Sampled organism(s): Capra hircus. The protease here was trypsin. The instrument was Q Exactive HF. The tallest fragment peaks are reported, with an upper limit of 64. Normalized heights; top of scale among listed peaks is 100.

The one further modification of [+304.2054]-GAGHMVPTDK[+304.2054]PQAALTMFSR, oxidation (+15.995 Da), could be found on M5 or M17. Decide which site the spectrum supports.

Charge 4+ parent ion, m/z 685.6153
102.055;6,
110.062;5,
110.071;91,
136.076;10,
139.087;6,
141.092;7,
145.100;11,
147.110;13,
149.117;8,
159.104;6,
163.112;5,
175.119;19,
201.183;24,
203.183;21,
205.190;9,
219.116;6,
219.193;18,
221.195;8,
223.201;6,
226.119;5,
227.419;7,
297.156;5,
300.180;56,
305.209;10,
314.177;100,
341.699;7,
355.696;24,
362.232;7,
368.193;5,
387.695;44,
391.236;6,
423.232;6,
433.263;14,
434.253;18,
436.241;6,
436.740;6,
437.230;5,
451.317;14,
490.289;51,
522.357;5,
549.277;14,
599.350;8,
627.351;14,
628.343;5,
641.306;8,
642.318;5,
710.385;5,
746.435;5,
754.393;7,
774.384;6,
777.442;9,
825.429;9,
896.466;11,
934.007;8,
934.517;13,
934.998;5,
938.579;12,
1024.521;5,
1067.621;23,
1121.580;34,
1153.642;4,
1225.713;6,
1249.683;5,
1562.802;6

The modified site is M5, giving [+304.2054]-GAGHM[+15.9949]VPTDK[+304.2054]PQAALTMFSR. On the basis of b5²⁺ at 387.695, y8 at 896.466 and y10 at 1121.580, the site that fits is M5, not M17.

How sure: near certain, 99%
Matched peaks: 110.071 -> imm(H), 175.119 -> y1, 226.119 -> internal PQ, 297.156 -> internal PQA, 314.177 -> b4²⁺, 362.232 -> b1, 368.193 -> internal PQAA, 387.695 -> b5²⁺, 433.263 -> b2, 437.230 -> b6²⁺, 490.289 -> b3, 627.351 -> b4, 641.306 -> y5, 710.385 -> b5-CH4SO, 746.435 -> internal PTDK[+304.2054], 754.393 -> y6, 774.384 -> b5, 777.442 -> y11²⁺, 825.429 -> y7, 896.466 -> y8, 934.007 -> y14²⁺, 1024.521 -> y9, 1121.580 -> y10